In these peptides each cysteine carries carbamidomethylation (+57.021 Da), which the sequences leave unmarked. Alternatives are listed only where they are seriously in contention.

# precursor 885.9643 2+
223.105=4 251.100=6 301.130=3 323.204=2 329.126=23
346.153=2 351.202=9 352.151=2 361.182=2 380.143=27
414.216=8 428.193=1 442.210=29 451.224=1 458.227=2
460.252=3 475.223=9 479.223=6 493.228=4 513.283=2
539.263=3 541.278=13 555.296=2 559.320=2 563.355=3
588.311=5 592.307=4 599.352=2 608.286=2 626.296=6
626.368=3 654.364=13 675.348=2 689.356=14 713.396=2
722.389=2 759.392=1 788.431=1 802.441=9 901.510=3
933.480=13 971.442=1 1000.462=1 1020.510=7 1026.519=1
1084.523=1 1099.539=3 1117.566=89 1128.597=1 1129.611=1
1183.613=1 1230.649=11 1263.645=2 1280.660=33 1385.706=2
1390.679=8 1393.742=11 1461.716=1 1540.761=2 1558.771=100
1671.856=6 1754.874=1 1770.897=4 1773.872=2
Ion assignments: 329.13 -> int(PAC); 361.18 -> y3; 442.21 -> int(IPAC); 460.25 -> y4; 513.28 -> a5; 539.26 -> int(PACLP); 541.28 -> b5; 559.32 -> y5; 626.30 -> int(PACLPS); 626.37 -> a6; 654.36 -> b6; 722.39 -> y6; 933.48 -> y8; 1020.51 -> y9; 1117.57 -> y10; 1230.65 -> y11; 1390.68 -> y12; 1461.72 -> y13; 1540.76 -> y14-H2O; 1558.77 -> y14; 1671.86 -> y15
Putative peptide: VIPACLPSPNYVVADR
Match probability: 99%
PTMs: only the fixed ones
Formula: C79H127N21O23S
Calculated mass: 1769.9134 Da
Precursor mass error: +0.3 ppm
Intensity explained: 63%
Bond coverage: 12 of 15
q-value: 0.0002
Observed mass: 1769.914 Da
Stretches of unproven order: P9-N10, A14-R16

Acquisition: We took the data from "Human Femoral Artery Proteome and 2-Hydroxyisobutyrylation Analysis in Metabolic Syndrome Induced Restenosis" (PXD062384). The analysed material came from Homo sapiens. Proteins were cut into peptides with trypsin. MS used: timsTOF Pro. Processing: isotope clusters collapsed and converted to charge 1; other peaks left as measured.